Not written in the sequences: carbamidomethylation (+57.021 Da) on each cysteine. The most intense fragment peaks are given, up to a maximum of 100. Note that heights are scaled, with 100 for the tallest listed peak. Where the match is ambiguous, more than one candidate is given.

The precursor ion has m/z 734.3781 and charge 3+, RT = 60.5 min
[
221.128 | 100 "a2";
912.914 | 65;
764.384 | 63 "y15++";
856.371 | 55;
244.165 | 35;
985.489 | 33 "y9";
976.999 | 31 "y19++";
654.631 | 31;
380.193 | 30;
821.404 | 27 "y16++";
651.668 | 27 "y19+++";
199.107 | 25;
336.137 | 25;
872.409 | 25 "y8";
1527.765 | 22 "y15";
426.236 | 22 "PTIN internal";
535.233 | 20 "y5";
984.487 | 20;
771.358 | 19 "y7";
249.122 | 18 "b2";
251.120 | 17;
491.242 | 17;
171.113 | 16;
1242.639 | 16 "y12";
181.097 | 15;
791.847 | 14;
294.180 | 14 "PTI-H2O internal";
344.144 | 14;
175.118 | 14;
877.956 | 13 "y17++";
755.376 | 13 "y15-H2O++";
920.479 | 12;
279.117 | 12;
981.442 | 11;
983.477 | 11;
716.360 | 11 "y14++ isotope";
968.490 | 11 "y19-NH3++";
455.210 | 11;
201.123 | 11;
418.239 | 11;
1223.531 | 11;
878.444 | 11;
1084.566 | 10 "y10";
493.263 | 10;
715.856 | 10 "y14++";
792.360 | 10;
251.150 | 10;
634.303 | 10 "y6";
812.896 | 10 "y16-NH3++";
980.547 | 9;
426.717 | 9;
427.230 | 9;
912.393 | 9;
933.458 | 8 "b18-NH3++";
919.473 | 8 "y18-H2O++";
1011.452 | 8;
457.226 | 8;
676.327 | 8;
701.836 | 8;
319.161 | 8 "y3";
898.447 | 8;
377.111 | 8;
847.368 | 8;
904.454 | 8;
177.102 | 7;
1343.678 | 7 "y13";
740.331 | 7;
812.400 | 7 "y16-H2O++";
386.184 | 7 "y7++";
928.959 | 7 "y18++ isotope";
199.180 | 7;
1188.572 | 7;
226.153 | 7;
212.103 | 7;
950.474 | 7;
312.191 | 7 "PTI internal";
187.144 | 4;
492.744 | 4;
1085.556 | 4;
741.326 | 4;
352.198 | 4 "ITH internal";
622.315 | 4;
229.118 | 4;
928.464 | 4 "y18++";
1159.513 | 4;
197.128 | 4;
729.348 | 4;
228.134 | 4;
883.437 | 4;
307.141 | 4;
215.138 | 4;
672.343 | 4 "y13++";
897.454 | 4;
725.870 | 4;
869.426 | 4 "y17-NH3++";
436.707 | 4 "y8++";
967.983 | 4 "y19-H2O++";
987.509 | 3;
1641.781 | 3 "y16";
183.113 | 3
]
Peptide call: TFPTINPSTGTVITHVSEGDK (0.99)
Formula: C96H153N25O34 | Theoretical neutral mass: 2200.1012 Da | Mass error: +5.1 ppm | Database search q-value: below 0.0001 | Protein match: Aldehyde dehydrogenase domain-containing protein (A0A7M7QWC3) | Protein positions: 27-47 | Precursor neutral mass: 2200.112 Da

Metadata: Sample source (organism): Nasonia vitripennis. Cleavage enzyme: trypsin. What were the spectra measured on? Q Exactive HF.